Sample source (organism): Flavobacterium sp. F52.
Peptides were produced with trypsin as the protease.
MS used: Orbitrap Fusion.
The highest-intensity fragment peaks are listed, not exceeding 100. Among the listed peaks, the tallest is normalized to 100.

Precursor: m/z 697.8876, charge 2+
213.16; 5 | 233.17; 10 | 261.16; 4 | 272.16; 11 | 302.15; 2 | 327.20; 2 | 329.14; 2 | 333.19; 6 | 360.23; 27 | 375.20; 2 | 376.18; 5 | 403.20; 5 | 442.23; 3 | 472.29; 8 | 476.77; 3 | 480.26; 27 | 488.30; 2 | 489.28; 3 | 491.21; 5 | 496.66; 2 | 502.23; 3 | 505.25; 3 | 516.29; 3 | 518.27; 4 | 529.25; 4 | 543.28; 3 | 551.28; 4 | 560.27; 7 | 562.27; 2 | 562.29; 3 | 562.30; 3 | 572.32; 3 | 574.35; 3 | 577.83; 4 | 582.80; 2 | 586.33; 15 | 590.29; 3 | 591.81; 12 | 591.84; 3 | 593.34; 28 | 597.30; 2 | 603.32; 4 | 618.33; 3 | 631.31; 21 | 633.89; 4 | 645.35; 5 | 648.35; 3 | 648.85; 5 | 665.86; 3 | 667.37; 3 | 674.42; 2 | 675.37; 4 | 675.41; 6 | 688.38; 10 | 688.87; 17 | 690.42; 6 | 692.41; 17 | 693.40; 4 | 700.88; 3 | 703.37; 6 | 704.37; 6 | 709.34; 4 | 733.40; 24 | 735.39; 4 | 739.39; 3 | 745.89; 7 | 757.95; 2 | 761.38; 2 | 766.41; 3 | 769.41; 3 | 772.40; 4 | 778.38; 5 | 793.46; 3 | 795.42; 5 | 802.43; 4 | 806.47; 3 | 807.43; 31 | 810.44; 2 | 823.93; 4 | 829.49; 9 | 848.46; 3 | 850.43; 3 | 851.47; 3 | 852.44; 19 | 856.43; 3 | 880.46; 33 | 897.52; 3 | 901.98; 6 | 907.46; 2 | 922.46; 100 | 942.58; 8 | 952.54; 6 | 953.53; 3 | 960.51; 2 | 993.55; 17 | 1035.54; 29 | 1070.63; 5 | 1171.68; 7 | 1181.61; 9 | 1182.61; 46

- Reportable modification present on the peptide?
  No, none.

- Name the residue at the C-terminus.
  That is arginine (R).

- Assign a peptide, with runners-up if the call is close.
    VIFIDDVLFTGR	very high, 99%

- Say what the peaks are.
  b2 213.16, internal IF 261.16, y3 333.19, b3 360.23, internal FID 376.18, y4 480.26, internal FIDD 491.21, y9^2 518.27, y10-18^2 582.80, y10^2 591.81, y5 593.34, y11^2 648.35, a6 675.37, prec-18^2 688.87, y6 692.41, b6 703.37, b7 802.43, y7 807.43, b8-18 897.52, y8 922.46, y9 1035.54, y10 1182.61
Another precursor seems to contribute: TLGMLFFNPSLR, 2+, precursor 698.38. Ions: b3 272.16, b4 403.20, y4 472.29, y5 586.33, y6 733.40, y7 880.46, y8 993.55, y10 1181.61